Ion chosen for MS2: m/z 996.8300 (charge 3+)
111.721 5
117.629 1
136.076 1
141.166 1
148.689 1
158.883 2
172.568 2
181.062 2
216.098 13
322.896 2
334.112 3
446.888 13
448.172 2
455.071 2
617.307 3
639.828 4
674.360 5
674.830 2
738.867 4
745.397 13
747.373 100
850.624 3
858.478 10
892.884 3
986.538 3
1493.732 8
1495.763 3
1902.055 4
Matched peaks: Imm-Y = 136.076, int(SQ) = 216.098, y10^2 = 639.828, y5 = 674.360, y12-NH3^2 = 738.867, y6 = 745.397, y12^2 = 747.373, y7 = 858.478, y8 = 986.538, y12 = 1493.732, b13 = 1495.763
Proposed peptide: [+43.0058]-PGVDLTQLLNNMRSQYEQLAEQNRK
Confidence: 90%
Taxon: Homo sapiens
Order not fixed by the main ion series: P1-R13, S14-Q15, Y16-E17, E21-K25

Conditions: The sample is from Homo sapiens. Tandem mass spectra were obtained by HCD.